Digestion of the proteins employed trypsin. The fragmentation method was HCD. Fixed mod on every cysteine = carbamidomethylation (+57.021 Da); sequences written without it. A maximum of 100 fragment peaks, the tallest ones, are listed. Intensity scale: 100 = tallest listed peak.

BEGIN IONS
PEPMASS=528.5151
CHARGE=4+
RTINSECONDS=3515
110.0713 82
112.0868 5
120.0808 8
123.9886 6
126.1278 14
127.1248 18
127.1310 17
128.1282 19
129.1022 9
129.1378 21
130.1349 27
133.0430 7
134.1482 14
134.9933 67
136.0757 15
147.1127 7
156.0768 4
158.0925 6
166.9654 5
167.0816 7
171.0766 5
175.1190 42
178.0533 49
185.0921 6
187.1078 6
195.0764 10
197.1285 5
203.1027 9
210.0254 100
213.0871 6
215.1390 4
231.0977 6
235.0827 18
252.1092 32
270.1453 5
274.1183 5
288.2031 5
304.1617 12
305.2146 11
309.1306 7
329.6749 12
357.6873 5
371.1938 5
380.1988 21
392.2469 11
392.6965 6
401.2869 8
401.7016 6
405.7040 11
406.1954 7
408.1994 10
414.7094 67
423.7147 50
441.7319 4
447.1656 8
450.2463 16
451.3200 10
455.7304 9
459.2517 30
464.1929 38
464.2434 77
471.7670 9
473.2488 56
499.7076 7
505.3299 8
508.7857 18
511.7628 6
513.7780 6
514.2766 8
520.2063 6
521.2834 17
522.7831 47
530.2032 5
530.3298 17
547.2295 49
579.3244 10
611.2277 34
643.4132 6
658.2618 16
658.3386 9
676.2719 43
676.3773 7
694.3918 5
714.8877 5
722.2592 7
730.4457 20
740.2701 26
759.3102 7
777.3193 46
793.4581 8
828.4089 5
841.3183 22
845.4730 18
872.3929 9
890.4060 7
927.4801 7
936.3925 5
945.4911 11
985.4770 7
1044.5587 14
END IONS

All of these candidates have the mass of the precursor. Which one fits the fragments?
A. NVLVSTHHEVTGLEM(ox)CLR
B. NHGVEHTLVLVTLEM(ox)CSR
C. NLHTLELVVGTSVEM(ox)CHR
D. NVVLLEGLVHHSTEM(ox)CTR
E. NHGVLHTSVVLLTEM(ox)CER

E, namely NHGVLHTSVVLLTEM(ox)CER.

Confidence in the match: 99%
Marked peaks:
110.0713: imm. H
112.0868: imm. R-NH3
133.0430: imm. C(cam)
158.0925: y1-NH3
175.1190: y1
187.1078: int(SV)
197.1285: int(LT-H2O)
203.1027: int(TE-CO)
213.0871: int(TE-H2O)
215.1390: int(LT)
231.0977: int(TE)
235.0827: b2-NH3
252.1092: b2
304.1617: y2
309.1306: b3
329.6749: b6++
371.1938: b7-H2O++
380.1988: b7++
408.1994: b4
414.7094: b8-H2O++
423.7147: b8++
447.1656: y3-NH3
464.1929: y3
464.2434: b9-H2O++
473.2488: b9++
513.7780: b10-H2O++
521.2834: b5
522.7831: b10++
547.2295: y4-CH4SO
579.3244: b11++
611.2277: y4
658.3386: b6
676.2719: y5-CH4SO
722.2592: y5-H2O
740.2701: y5
777.3193: y6-CH4SO
828.4089: b8-H2O
841.3183: y6
890.4060: y7-CH4SO
927.4801: b9-H2O
936.3925: y7-H2O
945.4911: b9
1044.5587: b10